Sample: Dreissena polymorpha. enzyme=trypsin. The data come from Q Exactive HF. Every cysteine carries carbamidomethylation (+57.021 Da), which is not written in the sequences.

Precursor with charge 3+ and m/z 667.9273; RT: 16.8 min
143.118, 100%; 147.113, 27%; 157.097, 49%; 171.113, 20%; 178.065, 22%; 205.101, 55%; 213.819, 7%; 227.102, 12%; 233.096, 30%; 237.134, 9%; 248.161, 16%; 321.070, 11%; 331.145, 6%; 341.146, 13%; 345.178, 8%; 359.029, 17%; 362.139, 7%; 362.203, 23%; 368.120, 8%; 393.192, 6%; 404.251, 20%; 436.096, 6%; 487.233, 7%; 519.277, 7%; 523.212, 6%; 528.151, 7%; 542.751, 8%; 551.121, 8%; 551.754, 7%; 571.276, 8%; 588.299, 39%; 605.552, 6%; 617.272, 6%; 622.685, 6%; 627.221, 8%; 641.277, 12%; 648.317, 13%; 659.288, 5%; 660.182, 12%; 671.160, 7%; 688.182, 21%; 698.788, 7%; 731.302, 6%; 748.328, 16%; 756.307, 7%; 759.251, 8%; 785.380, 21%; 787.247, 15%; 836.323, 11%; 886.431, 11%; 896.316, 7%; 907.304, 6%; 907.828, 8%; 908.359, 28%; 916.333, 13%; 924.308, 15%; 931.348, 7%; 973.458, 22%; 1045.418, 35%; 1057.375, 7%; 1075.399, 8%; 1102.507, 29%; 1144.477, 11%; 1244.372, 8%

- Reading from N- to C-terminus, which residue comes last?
  Lysine, written K.

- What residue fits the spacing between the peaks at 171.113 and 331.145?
  Gap 160.032: cysteine (C) with carbamidomethylation, residue mass 160.031.

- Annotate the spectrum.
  {"a2": 143.118, "y1": 147.113, "b2": 171.113, "internal PE": 227.102, "internal HV": 237.134, "y2": 248.161, "internal CC": 321.070, "b3": 331.145, "internal PEN": 341.146, "y3-NH3": 345.178, "y3": 362.203, "internal DDH": 368.120, "internal CCD": 436.096, "y8++": 523.212, "internal CDDH": 528.151, "internal CCDD": 551.121, "y5-NH3": 571.276, "y5": 588.299, "y10++": 641.277, "y11++": 698.788, "y6-NH3": 731.302, "y6": 748.328, "y12++": 756.307, "y13++": 836.323, "y14-NH3++": 907.828, "y7": 908.359, "y14++": 916.333, "y8": 1045.418, "y9": 1144.477}

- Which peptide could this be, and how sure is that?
  AVCCDDHVHCCPENTK
ID confidence: 99%

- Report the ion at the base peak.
  m/z 143.118 represents a2, namely the first 2 residues (AV), charge 1+, minus CO.